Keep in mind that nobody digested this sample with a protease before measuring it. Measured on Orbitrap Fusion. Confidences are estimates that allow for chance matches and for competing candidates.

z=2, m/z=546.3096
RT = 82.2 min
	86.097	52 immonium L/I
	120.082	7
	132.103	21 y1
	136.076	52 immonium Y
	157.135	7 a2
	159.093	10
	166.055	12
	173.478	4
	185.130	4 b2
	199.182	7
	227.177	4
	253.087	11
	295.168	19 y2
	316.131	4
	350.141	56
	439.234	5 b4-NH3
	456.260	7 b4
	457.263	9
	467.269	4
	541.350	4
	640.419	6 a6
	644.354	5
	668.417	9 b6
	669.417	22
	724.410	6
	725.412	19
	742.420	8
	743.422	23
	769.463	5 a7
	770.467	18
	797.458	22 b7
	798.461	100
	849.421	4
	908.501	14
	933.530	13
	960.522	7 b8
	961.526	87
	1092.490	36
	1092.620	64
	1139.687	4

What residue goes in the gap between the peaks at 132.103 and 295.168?
Delta = 163.065; match: tyrosine (Y) (residue mass 163.063).

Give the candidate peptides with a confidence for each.
ALDRIVEYL
Chance of being right: 0.99

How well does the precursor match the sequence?
A theoretical m/z of 546.3084 puts the error at +2.2 ppm.

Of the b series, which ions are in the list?
b2, b4, b6, b7 and b8.

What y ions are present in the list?
y1 and y2.